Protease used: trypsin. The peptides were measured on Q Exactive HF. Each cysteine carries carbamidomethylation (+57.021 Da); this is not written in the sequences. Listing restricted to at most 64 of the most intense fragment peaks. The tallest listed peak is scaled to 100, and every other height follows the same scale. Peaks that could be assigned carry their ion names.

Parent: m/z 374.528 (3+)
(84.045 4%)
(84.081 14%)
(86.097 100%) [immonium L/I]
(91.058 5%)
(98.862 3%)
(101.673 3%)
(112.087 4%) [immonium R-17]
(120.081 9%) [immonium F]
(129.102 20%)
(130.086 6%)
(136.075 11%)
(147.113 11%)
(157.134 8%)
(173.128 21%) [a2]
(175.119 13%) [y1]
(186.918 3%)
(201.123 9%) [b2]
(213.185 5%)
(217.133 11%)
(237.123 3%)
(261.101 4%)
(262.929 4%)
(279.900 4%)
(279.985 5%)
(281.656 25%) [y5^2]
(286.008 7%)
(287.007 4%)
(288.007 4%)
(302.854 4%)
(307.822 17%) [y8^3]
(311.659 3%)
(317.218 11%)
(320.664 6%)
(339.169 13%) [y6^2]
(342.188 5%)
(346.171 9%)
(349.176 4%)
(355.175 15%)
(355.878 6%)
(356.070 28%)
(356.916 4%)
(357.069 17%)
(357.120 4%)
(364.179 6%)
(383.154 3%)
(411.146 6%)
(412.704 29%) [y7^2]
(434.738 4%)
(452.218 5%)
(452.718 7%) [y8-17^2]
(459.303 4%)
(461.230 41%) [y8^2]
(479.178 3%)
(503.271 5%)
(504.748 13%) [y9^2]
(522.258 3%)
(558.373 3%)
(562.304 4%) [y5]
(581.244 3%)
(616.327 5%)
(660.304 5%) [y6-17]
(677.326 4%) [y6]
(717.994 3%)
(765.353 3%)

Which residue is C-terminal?
R (arginine).

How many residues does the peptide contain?
A total of 10 residues.

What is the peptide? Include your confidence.
1. ISPFDSSGRR	99%